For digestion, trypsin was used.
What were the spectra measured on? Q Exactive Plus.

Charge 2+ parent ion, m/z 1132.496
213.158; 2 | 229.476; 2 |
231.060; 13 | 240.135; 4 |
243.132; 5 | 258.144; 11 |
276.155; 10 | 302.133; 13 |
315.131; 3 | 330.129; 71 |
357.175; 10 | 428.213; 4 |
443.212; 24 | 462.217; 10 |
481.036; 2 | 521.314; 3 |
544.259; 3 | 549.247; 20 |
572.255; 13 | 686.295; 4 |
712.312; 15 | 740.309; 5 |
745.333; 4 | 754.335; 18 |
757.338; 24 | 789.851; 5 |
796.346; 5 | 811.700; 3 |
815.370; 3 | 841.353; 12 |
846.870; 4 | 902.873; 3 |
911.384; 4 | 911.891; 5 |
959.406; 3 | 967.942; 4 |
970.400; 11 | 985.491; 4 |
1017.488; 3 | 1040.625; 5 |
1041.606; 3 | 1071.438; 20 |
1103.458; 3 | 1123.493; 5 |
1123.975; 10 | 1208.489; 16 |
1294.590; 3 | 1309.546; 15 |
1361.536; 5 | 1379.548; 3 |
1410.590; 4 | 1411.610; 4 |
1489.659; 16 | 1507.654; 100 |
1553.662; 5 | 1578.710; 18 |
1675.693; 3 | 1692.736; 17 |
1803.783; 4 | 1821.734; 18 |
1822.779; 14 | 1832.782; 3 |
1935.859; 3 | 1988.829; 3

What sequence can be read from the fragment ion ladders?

The 2+ precursor at m/z 1132.496 corresponds to a neutral mass of 2262.977 Da.

y ladder, read from the C-terminal end, beginning with water plus a proton (19.018):
y2 276.155: +257.137 = possibly E + K, or R + T (order not shown)
y ion 462.217: +186.062 = possibly W, or A + D, or E + G (order not shown)
y ion 549.247: +87.030 = S
y ion 712.312: +163.065 = Y
y ion 841.353: +129.041 = E
y ion 970.400: +129.047 = E
y ion 1071.438: +101.038 = T
y ion 1208.489: +137.051 = H
y ion 1309.546: +101.057 = T
y ion 1410.590: +101.044 = T
y ion 1507.654: +97.064 = P
y ion 1578.710: +71.056 = A
y ion 1692.736: +114.026 = N
Intact peptide (MH+) less the final y ion: 571.25 = residues not identified by this step

b ions read from the N-terminal end; the starting point is a proton (1.007):
b2 231.060: +230.053 = perhaps D + D
b3 330.129: +99.069 = V
b4 443.212: +113.083 = L/I
b5 572.255: +129.043 = E
b6 686.295: +114.040 = N
b7 757.338: +71.043 = A
b ion 1294.590: +537.252 = residues not identified by this step
b ion 1988.829: +694.239 = residues not identified by this step
Taking water and the last b ion from MH+ leaves 257.15 = possibly E + K, or R + T (order not shown)

Sequence with mass gaps: [230.053]VLENAPTTHTEEYS[186.062][257.137]. L stands for leucine or isoleucine, which have the same mass.

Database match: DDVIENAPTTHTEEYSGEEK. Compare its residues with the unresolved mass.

230.053 = DD (calculated 230.054)
186.062 = GE (calculated 186.064)
257.137 = EK (calculated 257.138)
Its calculated mass is 2262.976 Da, and the precursor gives 2262.977.

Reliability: 0.99
Peak assignments: 276.16 y2 | 462.22 y4 | 549.25 y5 | 712.31 y6 | 841.35 y7 | 970.40 y8 | 1071.44 y9 | 1208.49 y10 | 1309.55 y11 | 1410.59 y12 | 1507.65 y13 | 754.34 y13 2+ | 1578.71 y14 | 789.85 y14 2+ | 1692.74 y15 | 846.87 y15 2+ | 911.38 y16 2+ | 967.94 y17 2+ | 231.06 b2 | 330.13 b3 | 443.21 b4 | 572.26 b5 | 686.30 b6 | 757.34 b7 | 1294.59 b12 | 1988.83 b18 | 258.14 y2-H2O | 1489.66 y13-H2O | 745.33 y13-H2O 2+ | 1675.69 y15-NH3 | 1803.78 y16-H2O | 902.87 y16-NH3 2+ | 959.41 y17-NH3 2+ | 740.31 b7-NH3 | 302.13 a3 | 544.26 a5 | 1123.49 precursor-H2O 2+ | 1123.98 precursor-NH3 2+ | 213.16 internal VI | 243.13 internal IE | 315.13 internal ENA | 357.18 internal IEN | 428.21 internal IENA | 911.89 y16 2+ M+1